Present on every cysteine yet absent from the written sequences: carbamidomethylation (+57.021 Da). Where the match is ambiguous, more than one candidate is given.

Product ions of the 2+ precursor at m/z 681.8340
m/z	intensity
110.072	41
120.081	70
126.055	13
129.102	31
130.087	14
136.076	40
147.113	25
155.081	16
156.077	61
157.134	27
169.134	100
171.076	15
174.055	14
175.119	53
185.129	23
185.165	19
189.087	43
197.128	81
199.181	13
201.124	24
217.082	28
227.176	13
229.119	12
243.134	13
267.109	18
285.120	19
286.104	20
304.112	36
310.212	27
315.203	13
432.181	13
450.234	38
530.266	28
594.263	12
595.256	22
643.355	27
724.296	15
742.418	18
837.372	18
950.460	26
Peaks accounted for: immonium H 110.072, immonium F 120.081, immonium Y 136.076, y1 156.077, a2 189.087, b2 217.082, y2-H2O 267.109, y2 285.120, int PVI 310.212, y3 432.181, y4 595.256, y5 724.296, y6 837.372, y7 950.460
Candidate sequences:
1) SEPVILEYFEH (99%)
PTMs: none
Theoretical neutral mass: 1361.6503 Da
Measured neutral mass: 1361.653 Da
Peptide ends: one end was not made by the enzyme

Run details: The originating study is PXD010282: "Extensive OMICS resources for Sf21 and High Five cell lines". The study's record names Spodoptera frugiperda and Trichoplusia ni. Sample details: strain: Sf21; material: cells; extract: tryptic peptides, high pH reversed-phase prefractionated; method: MaxQuant Andromeda peak list, HCD FTMS. Proteins were proteolysed with trypsin. Processing: isotope clusters collapsed and converted to charge 1; other peaks left as measured.